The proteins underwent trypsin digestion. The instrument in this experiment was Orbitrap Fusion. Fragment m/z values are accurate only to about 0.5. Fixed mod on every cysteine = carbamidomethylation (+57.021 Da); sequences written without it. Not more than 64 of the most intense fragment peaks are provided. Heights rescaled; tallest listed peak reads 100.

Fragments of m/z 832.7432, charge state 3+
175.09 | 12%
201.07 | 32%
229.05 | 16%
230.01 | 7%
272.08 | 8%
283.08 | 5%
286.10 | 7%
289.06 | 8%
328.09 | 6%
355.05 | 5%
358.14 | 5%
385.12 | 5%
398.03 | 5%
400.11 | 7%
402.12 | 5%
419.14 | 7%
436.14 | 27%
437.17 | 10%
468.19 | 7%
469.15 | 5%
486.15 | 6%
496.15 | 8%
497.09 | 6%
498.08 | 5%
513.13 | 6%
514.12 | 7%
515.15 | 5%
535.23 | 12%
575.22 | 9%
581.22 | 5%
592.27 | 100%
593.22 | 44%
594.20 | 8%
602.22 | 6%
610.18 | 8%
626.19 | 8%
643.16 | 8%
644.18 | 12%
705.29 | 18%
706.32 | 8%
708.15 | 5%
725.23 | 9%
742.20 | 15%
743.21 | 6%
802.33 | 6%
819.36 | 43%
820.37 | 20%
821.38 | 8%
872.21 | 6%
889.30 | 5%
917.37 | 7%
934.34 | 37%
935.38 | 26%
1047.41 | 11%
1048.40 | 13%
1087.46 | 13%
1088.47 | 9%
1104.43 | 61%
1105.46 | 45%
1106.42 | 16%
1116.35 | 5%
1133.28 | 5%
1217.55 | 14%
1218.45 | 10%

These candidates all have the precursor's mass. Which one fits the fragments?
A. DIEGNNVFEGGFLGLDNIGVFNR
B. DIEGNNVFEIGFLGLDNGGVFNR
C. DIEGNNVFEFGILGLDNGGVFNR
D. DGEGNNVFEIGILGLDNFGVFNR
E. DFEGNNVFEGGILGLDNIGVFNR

A, sequence DIEGNNVFEGGFLGLDNIGVFNR.

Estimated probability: 0.99
Peak identities: y5 (592.27), y10 or b21^2 (1104.43), y5 M+1 (593.22), y7 (819.36), y8 (934.34), a2 (201.07), y3 (436.14), y8 M+1 (935.38), y7 M+1 (820.37), y6 (705.29), b2 (229.05), b7 (742.20), y11 (1217.55), y10-NH3 (1087.46), y1 (175.09), y4 (535.23), y9 or a10 (1047.41), y11 M+1 (1218.45), y3 M+1 (437.17), y5-NH3 (575.22), y10-NH3 M+1 (1088.47), b14^2 or b7-NH3 (725.23), b6 (643.16), y2-NH3 (272.08), y6 M+1 (706.32), b6-NH3 (626.19), y2 (289.06), y3-NH3 (419.14), y8-NH3 (917.37), y7-NH3 (802.33), b7 M+1 (743.21), b8-NH3 (872.21), b3 (358.14), b8 (889.30)